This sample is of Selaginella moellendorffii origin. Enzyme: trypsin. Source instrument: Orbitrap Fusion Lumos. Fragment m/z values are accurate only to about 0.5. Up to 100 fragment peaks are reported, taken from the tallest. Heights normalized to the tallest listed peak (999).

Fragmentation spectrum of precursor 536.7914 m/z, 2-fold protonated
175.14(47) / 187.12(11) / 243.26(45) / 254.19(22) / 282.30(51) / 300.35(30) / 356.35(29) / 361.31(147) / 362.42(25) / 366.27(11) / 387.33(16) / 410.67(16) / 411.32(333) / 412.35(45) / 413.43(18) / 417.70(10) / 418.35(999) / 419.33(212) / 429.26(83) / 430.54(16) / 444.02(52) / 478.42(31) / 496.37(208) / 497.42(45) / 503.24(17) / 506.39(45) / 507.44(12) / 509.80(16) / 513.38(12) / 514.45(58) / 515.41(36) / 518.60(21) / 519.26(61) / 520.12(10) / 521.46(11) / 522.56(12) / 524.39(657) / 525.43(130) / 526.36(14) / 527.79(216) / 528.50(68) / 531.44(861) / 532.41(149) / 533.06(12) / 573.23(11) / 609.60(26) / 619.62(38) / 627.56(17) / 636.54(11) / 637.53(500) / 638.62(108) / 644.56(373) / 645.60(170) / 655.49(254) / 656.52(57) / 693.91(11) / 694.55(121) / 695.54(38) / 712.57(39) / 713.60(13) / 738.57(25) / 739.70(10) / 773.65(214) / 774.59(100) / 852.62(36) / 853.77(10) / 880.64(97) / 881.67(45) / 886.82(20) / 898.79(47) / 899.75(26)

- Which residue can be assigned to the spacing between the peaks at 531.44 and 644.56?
  A residue mass of 113.08, that of leucine or isoleucine (L/I), matches the observed gap of 113.12.

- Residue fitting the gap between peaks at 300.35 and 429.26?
  The interval measures 128.91 and matches glutamate (E), residue mass 129.04.

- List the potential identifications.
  {"EGLEILGWR": 0.99}

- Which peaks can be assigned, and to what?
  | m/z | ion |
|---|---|
| 175.14 | y1 |
| 282.30 | b3-H2O |
| 300.35 | b3 |
| 361.31 | y2 |
| 362.42 | y2 13C |
| 411.32 | b4-H2O |
| 412.35 | b4-H2O 13C |
| 418.35 | y3 |
| 419.33 | y3 13C |
| 429.26 | b4 |
| 444.02 | y7 2+ |
| 524.39 | b5-H2O |
| 525.43 | b5-H2O 13C |
| 527.79 | p-H2O 2+ |
| 531.44 | y4 |
| 532.41 | y4 13C |
| 637.53 | b6-H2O |
| 638.62 | b6-H2O 13C |
| 644.56 | y5 |
| 645.60 | y5 13C |
| 655.49 | b6 |
| 656.52 | b6 13C |
| 694.55 | b7-H2O |
| 695.54 | b7-H2O 13C |
| 712.57 | b7 |
| 713.60 | b7 13C |
| 773.65 | y6 |
| 774.59 | y6 13C |
| 880.64 | b8-H2O |
| 881.67 | b8-H2O 13C |